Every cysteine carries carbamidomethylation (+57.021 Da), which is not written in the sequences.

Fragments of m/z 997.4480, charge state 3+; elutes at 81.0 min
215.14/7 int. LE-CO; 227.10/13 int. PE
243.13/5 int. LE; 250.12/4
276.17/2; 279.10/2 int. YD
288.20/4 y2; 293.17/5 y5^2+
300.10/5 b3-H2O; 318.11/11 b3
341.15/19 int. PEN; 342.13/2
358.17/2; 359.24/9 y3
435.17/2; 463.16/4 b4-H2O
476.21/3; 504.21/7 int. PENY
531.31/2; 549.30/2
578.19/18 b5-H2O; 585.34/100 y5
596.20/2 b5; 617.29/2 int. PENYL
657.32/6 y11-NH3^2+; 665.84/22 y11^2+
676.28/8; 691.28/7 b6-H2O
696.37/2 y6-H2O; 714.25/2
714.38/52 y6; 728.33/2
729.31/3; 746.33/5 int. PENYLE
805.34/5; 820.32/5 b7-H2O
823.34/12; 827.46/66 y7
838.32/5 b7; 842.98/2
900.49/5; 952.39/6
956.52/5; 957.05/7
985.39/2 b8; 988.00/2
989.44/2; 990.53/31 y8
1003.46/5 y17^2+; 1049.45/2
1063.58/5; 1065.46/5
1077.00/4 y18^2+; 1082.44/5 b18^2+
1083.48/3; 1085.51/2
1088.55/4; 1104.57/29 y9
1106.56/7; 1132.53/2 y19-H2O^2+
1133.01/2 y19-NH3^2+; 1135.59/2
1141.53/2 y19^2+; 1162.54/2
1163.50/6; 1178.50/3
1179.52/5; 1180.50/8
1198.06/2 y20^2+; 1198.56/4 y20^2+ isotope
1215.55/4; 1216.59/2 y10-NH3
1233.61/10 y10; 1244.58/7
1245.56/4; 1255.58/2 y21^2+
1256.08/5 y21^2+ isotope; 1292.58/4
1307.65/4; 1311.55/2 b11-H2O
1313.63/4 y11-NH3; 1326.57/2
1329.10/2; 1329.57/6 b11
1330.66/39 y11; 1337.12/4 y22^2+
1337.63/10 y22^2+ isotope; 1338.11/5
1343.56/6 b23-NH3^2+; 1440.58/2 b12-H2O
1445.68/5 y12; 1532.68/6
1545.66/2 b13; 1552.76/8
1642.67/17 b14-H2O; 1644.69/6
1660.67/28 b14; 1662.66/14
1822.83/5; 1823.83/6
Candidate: EGMYDLEFKTDESDPENYLEPEALR [near certain, 99%]
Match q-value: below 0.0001
Protein: Enolase (A0A7M7H5E7)
Position in protein: 258-282
Neutral mass: 2989.322 Da

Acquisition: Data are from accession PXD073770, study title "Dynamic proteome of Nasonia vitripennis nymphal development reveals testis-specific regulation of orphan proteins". Organism of origin: Nasonia vitripennis. The peptides come from proteins digested with trypsin. MS instrument: Q Exactive HF.